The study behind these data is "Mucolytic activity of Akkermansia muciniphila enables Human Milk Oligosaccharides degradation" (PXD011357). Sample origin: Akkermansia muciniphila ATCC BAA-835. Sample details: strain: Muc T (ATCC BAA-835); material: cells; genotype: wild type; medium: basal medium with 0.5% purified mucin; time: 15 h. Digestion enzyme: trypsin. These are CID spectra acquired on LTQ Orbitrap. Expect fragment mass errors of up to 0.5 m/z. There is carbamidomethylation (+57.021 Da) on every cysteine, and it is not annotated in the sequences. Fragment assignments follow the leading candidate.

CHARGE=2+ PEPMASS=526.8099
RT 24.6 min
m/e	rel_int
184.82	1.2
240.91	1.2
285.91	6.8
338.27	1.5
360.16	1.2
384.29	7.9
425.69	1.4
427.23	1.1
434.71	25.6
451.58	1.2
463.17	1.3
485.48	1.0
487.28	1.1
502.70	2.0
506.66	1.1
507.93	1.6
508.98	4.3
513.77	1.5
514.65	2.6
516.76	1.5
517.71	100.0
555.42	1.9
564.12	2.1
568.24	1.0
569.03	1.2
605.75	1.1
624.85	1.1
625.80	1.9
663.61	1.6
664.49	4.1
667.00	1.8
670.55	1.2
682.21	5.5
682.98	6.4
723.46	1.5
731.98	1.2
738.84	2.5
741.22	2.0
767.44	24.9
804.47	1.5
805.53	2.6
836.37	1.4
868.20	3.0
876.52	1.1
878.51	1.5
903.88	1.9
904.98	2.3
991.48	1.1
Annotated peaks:
m/z 767.44: y(7)
m/z 384.29: y(7) 2+
m/z 868.20: y(8)
m/z 434.71: y(8) 2+
m/z 285.91: b(3)
m/z 517.71: parent-H2O 2+
Assignment: ALTPDAPVLR 0.98
PTMs: none; Chemical formula: C47H81N13O14; Intensity explained: 68%; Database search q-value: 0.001; Measured neutral mass: 1051.605 Da